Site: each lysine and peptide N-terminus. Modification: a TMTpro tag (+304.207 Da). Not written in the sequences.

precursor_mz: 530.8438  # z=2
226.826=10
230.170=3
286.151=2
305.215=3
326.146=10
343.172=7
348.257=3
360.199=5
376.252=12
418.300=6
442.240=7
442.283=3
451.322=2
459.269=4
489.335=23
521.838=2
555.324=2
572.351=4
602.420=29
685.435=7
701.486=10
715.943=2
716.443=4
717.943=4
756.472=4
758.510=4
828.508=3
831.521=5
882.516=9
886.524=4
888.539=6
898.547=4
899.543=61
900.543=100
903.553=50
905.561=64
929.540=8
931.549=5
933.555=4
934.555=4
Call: ALIVGQR - 99%
Modifications: only the fixed ones
Molecular formula: C41[13C]7H86N12[15N]2O12
Calculated monoisotopic mass: 1059.6725 Da
Explained intensity: 25%
Backbone bonds with an ion: 5 of 6
Source protein: Carboxyl-terminal protease (ctpA, Q6MRC0)
Residues: 313-319
Organism: Bdellovibrio bacteriovorus
Assignments: y(2)-NH3 286.15, intact tag 305.22, y(3)-NH3 343.17, a(1) 348.26, y(3) 360.20, b(1) 376.25, y(4)-NH3 442.24, y(4) 459.27, b(2) 489.34, precursor-H2O++ 521.84, y(5)-NH3 555.32, y(5) 572.35, b(3) 602.42, y(6) 685.44, b(4) 701.49, b(5) 758.51

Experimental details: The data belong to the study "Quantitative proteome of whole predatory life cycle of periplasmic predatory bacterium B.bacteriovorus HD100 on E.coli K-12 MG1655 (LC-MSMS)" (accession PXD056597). Sample from Bdellovibrio bacteriovorus HD100. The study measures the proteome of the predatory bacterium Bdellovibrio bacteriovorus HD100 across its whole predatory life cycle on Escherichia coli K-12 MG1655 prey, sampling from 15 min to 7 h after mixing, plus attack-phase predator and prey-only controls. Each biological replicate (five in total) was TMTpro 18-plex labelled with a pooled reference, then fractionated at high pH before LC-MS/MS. Sample conditions: strain: HD100 and K-12 MG1655; material: cell pellet; genotype: wild type; medium: Ca/HEPES buffer. For digestion, trypsin was used. The mass spectrometer used for acquisition was Orbitrap Fusion Lumos.